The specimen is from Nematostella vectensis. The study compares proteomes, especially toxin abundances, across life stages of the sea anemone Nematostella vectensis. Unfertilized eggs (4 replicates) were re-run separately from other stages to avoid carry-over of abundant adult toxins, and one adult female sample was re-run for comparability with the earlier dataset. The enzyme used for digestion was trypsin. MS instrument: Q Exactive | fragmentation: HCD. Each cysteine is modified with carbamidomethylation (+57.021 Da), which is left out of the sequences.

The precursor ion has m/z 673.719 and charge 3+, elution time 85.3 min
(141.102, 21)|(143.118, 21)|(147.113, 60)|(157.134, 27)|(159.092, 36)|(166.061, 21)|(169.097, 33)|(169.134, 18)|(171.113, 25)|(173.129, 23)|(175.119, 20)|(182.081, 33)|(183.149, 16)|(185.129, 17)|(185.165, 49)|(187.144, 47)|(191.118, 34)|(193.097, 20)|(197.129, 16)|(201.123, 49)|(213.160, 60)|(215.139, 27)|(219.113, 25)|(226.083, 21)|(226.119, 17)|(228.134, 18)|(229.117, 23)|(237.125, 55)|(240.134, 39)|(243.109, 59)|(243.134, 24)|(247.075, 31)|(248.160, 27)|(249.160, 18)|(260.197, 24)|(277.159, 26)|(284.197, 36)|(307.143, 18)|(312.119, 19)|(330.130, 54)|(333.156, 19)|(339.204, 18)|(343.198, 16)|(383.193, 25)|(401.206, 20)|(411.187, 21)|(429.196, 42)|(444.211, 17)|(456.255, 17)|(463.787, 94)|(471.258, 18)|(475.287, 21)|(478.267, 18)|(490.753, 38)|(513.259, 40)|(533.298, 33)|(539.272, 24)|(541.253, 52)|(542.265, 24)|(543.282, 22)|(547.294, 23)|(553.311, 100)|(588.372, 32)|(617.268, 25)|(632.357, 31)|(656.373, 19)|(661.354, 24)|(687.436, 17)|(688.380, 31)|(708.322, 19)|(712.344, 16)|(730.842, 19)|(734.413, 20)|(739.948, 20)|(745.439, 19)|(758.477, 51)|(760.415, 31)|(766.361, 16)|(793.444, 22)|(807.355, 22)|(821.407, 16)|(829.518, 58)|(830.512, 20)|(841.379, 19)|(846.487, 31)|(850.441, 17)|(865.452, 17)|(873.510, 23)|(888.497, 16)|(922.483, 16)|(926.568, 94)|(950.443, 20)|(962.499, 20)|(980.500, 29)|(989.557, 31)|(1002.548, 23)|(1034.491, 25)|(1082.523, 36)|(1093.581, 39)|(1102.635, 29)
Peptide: FANAHPVKDLPAAVLNLTK - 0.99
Mods: none
Calculated mass: 2018.1313 Da
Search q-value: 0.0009
Organism: Nematostella vectensis
Specificity: one end was not made by the enzyme
Residues the ladder does not order: F1-A2, A4-H5, P6-D9, N16-L17
Peaks accounted for: 147.113 = y1+, 191.118 = a2+, 219.113 = b2+, 240.134 = internal PAA, 248.160 = y2+, 284.197 = internal AVL, 333.156 = b3+, 339.204 = internal PAAV, 343.198 = internal VKD, 463.787 = y9++, 475.287 = y4+, 490.753 = b9++, 513.259 = a5+, 541.253 = b5+, 547.294 = b10++, 588.372 = y5+, 687.436 = y6+, 739.948 = y14++, 758.477 = y7+, 829.518 = y8+, 926.568 = y9+, 980.500 = b9+, 1093.581 = b10+